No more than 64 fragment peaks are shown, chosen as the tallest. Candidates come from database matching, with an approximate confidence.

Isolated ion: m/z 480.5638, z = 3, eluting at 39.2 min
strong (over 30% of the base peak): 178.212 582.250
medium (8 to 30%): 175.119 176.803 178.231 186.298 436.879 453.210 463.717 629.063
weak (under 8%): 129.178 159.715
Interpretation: QSEGLTK(+114.04)EYDR
Match confidence: 90%
PTMs: a diglycine remnant of ubiquitin on K7; Formula: C59H94N18O24; Mass error: +0.5 ppm; Matched intensity: 25%; Backbone bonds with an ion: 3 of 10; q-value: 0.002; Observed mass: 1438.670 Da; Residues the ladder does not order: Q1-K7, Y9-D10
Explained peaks: 175.119 y(1); 453.210 y(3); 582.250 y(4)

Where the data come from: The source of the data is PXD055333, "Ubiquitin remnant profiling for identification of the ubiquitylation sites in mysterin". Source species: Homo sapiens. Digestion: trypsin. Setup: Orbitrap Fusion Lumos, HCD.